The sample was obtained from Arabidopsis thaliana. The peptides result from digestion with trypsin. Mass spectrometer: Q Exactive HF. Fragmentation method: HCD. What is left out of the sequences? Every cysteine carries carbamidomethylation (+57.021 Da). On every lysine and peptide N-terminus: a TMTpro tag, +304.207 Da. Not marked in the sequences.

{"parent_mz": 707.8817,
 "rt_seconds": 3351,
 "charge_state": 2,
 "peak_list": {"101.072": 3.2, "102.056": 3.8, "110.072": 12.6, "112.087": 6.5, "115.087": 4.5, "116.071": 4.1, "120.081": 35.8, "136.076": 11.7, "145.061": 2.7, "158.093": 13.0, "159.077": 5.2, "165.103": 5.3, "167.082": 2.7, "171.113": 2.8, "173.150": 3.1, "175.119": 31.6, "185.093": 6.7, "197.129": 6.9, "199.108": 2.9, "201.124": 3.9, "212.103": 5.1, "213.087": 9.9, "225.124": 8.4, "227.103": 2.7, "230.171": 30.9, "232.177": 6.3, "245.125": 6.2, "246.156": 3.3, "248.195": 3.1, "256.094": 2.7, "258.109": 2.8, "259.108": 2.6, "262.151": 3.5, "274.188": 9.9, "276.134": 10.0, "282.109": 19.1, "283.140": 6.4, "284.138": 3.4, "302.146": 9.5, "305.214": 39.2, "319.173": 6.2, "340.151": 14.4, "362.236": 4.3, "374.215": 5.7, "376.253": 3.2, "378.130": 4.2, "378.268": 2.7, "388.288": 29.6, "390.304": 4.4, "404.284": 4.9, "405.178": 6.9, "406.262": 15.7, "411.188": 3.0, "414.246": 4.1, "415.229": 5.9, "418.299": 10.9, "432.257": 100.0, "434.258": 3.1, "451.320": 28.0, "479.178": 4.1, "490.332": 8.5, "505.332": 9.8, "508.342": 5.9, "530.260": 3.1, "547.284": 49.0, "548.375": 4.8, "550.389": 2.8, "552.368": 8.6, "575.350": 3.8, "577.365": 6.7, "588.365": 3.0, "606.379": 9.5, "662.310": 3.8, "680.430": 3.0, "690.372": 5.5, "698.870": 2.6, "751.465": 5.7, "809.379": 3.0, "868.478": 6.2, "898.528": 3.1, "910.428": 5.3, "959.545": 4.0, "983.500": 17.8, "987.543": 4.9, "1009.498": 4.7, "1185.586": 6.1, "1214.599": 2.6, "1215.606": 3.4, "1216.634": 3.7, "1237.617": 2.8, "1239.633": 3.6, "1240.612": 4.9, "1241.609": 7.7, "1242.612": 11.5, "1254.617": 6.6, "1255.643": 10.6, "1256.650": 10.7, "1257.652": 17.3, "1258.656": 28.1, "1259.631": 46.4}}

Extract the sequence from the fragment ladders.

Precursor at m/z 707.8817 and 2+, hence neutral mass 1413.749 Da.

For the y series, read from the C-terminus and start from water plus a proton (19.018):
y1 175.119: +156.101 = R
y2 262.151: +87.032 = S
y3 319.173: +57.022 = G
y4 432.257: +113.084 = L/I
y5 547.284: +115.027 = D
y6 662.310: +115.026 = D
y7 809.379: +147.069 = F
y8 910.428: +101.049 = T
y9 1009.498: +99.070 = V
Difference between MH+ and the last y ion: 405.26 = T with the terminal +304.21

b-ion ladder, read starting at the N-terminus, from a single proton (1.007):
b1 406.262: +405.255 = T with the terminal +304.21
b2 505.332: +99.070 = V
b3 606.379: +101.047 = T
b5 868.478: +262.099 = possibly D + F, or M + M
b6 983.500: +115.022 = D

Matched to TVTFDDLGSR, 1413.742 Da calc. The mass differences alone cannot distinguish L from I.

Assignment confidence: confident, 99%
Fragment assignments: [(112.087, "immonium R-NH3"), (120.081, "immonium F"), (158.093, "y_1-NH3"), (175.119, "y_1"), (245.125, "y_2-NH3"), (262.151, "y_2"), (302.146, "y_3-NH3"), (305.214, "tag ion"), (319.173, "y_3"), (378.130, "FDD internal"), (378.268, "a_1"), (406.262, "b_1"), (414.246, "y_4-H2O"), (415.229, "y_4-NH3"), (432.257, "y_4"), (479.178, "TFDD internal"), (505.332, "b_2"), (530.260, "y_5-NH3"), (547.284, "y_5"), (588.365, "b_3-H2O"), (606.379, "b_3"), (662.310, "y_6"), (698.870, "p-H2O^2"), (809.379, "y_7"), (868.478, "b_5"), (910.428, "y_8"), (983.500, "b_6"), (1009.498, "y_9")]